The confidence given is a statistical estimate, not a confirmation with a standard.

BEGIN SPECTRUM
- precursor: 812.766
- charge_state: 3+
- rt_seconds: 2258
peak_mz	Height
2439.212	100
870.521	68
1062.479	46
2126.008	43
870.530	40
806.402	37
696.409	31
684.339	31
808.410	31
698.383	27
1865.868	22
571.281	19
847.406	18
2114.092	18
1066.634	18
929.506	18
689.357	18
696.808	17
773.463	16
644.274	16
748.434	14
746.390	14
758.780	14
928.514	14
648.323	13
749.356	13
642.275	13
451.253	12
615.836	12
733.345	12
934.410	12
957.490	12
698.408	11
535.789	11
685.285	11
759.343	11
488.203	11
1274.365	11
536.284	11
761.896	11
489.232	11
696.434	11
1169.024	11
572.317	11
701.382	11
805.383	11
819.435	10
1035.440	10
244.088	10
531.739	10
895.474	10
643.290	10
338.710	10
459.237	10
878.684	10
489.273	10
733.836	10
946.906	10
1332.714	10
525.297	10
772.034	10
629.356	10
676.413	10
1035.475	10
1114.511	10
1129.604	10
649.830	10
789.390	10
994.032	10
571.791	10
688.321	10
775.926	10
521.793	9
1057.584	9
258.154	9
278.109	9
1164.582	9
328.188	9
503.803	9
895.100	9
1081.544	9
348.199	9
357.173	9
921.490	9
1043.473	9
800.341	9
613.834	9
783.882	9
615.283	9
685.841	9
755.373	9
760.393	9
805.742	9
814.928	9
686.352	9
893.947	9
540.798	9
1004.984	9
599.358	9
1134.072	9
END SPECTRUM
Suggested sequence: TQPPPPPPLPGMC[Carbamidomethyl]PVPPPPPLPR
ID confidence: toss-up
Alternatives: none close
Fragment annotation: 870.52 is y8; 1066.63 is y10; 773.46 is y7; 338.71 is y6++; 676.41 is y6; 613.83 is y11++

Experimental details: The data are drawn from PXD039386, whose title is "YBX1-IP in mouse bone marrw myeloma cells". Taxonomy: Mus musculus. Conditions of this sample: material: bone marrow myeloma cells; treatment: immunoprecipitation with anti-YBX1 antibody; extract: YBX1 immunoprecipitate, in-gel trypsin digest. The digesting enzyme was trypsin. Fragmentation: CID; instrument: Q Exactive HF.